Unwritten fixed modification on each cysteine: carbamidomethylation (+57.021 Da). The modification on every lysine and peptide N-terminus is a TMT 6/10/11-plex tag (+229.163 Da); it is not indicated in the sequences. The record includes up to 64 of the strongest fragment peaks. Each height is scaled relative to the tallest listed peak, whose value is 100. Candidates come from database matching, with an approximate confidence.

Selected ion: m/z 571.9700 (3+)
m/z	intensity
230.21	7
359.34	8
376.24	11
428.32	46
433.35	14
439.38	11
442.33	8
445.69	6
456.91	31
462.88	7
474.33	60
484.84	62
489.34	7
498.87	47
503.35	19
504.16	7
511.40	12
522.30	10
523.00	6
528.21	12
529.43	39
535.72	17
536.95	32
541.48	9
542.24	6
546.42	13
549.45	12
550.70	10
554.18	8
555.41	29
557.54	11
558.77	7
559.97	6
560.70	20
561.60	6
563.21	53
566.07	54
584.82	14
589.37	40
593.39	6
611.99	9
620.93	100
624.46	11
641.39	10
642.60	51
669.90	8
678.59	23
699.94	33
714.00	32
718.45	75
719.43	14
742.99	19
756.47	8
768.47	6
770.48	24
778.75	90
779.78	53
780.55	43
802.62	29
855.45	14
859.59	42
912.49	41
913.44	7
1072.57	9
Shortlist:
1. VLSLCGHEDWIR (99%)
Chemical formula: C73[13C]4H121N20[15N]O21S | Error: +0.6 ppm | Explained intensity: 58% | Bond coverage: 11 of 11 | Protein: Elongator complex protein 2 (ELP2, Q6IA86) | Order taken from the database: none
Annotated peaks:
474.33  y3
589.37  y4
718.45  y5
855.45  y6
428.32  y6(2+)
912.49  y7
456.91  y7(2+)
1072.57  y8
536.95  y8(2+)
593.39  y9(2+)
462.88  y11(3+)
442.33  b2
529.43  b3
642.60  b4
802.62  b5
859.59  b6
498.87  b7(2+)
563.21  b8(2+)
620.93  b9(2+)
714.00  b10(2+)
770.48  b11(2+)
511.40  b3-18
624.46  b4-18
611.99  b9-18(2+)
566.07  parent-18(3+)
719.43  y5 iso1
913.44  y7 iso1

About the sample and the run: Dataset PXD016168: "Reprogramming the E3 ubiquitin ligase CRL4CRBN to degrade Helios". Origin (species): Homo sapiens. Sample details: run type: fraction series; strain: Jurkat; material: cells; health: T-cell acute lymphoblastic leukemia cell line; time: 4 hours; tmt channels: vehicle (DMSO) x3, ALV1 1 µM, ALV2 1 µM; fraction: 21. The proteins had been digested by trypsin. Fragmentation: CID; instrument: Orbitrap Fusion Lumos. Expect fragment mass errors of up to 0.5 m/z.